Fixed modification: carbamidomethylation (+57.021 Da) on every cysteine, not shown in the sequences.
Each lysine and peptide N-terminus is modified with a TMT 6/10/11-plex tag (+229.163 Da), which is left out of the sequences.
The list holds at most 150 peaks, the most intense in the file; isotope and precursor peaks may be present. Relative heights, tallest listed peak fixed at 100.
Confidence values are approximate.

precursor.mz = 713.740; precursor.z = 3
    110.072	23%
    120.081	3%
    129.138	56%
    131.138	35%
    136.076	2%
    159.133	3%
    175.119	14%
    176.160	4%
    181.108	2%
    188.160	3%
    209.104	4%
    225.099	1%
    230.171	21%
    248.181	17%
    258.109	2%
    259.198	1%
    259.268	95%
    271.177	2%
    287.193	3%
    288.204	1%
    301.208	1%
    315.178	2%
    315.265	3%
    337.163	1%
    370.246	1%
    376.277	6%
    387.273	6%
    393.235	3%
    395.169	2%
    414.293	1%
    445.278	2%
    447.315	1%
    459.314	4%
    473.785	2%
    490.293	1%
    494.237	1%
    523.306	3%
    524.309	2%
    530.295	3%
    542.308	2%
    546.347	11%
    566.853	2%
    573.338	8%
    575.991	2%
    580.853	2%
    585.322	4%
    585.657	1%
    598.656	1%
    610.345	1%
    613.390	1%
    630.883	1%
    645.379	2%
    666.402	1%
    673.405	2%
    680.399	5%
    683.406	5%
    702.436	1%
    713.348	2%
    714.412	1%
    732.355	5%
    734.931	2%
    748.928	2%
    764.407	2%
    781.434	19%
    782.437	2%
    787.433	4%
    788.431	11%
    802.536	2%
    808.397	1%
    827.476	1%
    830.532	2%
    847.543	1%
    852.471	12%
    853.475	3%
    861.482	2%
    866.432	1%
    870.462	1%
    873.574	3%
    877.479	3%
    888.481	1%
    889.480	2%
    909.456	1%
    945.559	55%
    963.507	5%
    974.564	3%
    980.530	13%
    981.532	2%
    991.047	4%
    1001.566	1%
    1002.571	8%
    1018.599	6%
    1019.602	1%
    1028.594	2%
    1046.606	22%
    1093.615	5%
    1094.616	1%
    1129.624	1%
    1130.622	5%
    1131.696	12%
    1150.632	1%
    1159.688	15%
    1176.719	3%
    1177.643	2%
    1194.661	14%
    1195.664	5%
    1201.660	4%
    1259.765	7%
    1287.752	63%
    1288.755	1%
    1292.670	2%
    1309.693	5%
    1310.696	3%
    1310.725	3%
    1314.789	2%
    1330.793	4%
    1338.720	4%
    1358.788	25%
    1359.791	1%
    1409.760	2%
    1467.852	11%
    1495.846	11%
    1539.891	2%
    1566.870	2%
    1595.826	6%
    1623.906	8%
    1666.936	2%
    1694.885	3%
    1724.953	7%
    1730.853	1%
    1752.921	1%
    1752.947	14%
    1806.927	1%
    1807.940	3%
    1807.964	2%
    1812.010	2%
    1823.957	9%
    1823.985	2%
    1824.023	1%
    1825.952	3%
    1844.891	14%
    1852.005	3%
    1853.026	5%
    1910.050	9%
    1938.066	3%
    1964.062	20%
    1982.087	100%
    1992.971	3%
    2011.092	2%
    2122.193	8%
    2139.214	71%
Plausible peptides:
#1 GWKDTIQAHAGEVLR (confidence 0.99)
Calculated monoisotopic mass: 2138.2002 Da
Share of listed intensity explained: 54%
Backbone bonds with an ion: 14 of 14
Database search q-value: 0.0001
From protein: Laccase (cotA, P07788)
Protein positions: 462-476
Species: Bacillus subtilis
Ions assigned:
110.072 imm(H)
129.138 reporter
131.138 reporter
175.119 y1
230.171 whole tag
258.109 int(AGE)
259.198 a1
271.177 y2-NH3
287.193 b1
288.204 y2
337.163 int(QAH)
370.246 y3-NH3
387.273 y3
395.169 int(HAGE)
445.278 a2
573.338 y5
764.407 y7-NH3
781.434 y7
782.437 y7 13C
802.536 a3
830.532 b3
852.471 y8
853.475 y8 13C
945.559 b4
963.507 y9-NH3
980.530 y9
981.532 y9 13C
1028.594 b5-H2O
1046.606 b5
1093.615 y10
1094.616 y10 13C
1131.696 a6
1159.688 b6
1177.643 y11-NH3
1194.661 y11
1195.664 y11 13C
1287.752 b7
1288.755 b7 13C
1292.670 y12-NH3
1309.693 y12
1310.696 y12 13C
1330.793 a8
1358.788 b8
1359.791 b8 13C
1467.852 a9
1495.846 b9
1623.906 b11
1666.936 y13
1724.953 a12
1752.947 b12
1824.023 a13
1852.005 b13
1853.026 y14
2139.214 p

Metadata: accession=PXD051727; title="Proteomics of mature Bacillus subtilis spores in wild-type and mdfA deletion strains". organism=Bacillus subtilis PY79. Recorded for this sample: strain: PY79; material: mature spores; extract: high pH reversed-phase peptide fraction; fraction: 6. Enzymatic digestion was performed using trypsin. Tandem mass spectra were obtained on Orbitrap Fusion.